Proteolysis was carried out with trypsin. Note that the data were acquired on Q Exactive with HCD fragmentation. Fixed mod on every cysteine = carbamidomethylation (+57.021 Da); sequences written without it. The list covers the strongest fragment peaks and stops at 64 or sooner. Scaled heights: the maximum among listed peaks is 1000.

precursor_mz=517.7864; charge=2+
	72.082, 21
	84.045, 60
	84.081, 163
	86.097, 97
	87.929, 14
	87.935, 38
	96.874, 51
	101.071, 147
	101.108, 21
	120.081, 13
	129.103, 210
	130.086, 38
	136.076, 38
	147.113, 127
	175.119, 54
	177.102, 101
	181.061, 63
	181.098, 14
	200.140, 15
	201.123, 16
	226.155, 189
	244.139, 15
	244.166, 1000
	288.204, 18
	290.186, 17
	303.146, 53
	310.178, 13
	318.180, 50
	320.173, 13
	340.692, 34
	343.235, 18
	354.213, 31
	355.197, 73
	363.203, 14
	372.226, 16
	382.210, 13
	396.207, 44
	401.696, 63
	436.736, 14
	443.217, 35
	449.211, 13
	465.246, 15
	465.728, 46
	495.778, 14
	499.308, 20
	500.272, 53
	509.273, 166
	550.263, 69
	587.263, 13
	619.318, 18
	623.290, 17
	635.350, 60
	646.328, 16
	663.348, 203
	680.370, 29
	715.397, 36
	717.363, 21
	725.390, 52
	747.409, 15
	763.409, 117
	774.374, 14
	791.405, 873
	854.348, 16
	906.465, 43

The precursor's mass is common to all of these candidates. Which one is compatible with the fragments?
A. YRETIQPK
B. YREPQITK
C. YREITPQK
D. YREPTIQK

A
Counting the matched b and y ions gives 10 for A, 4 for B, 6 for C and 4 for D.

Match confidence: 0.99
Annotated peaks: {"84.045": "immonium E-18", "84.081": "immonium K-17", "86.097": "immonium L/I", "101.071": "immonium Q", "101.108": "immonium K", "129.103": "y1-18", "130.086": "y1-17", "136.076": "immonium Y", "147.113": "y1", "226.155": "y2-18", "244.166": "y2", "303.146": "b2-17", "320.173": "b2", "354.213": "y3-18", "355.197": "y3-17", "372.226": "y3", "396.207": "b6(2+)", "449.211": "b3", "509.273": "prec-17(2+)", "550.263": "b4", "635.350": "a5", "663.348": "b5", "715.397": "y6", "763.409": "a6", "774.374": "b6-17", "791.405": "b6"}